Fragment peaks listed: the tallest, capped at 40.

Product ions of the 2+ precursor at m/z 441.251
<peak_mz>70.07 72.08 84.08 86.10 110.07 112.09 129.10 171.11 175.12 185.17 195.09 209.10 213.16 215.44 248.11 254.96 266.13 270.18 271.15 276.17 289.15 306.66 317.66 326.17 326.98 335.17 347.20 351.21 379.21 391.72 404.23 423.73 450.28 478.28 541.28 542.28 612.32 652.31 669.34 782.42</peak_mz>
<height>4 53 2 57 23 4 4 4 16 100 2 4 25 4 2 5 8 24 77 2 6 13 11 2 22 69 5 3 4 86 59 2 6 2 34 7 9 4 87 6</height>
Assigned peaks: 72.08: imm V; 86.10: imm L/I; 110.07: imm H; 112.09: imm R-NH3; 171.11: LG internal; 175.12: y1; 185.17: a2; 195.09: HG internal; 209.10: AH internal; 213.16: b2; 266.13: GAH internal; 270.18: b3; 271.15: y5++; 276.17: y2; 306.66: y6++; 326.17: y7-H2O++; 335.17: y7++; 347.20: y3; 379.21: LGAH internal; 391.72: y8++; 404.23: y4; 450.28: a5; 478.28: b5; 541.28: y5; 612.32: y6; 652.31: y7-NH3; 669.34: y7; 782.42: y8
Suggested sequence: VLGAHGATR
Probability correct: 0.99
Lower-ranked matches: none found
Molecular formula: C37H64N14O11 | Explained intensity: 91% | Backbone bonds with an ion: 8 of 8 | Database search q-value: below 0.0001

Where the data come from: The analysed material came from Frankia alni ACN14a. Recorded for this sample: strain: ACN14a. Enzyme used for proteolysis: trypsin. Which instrument? Q Exactive.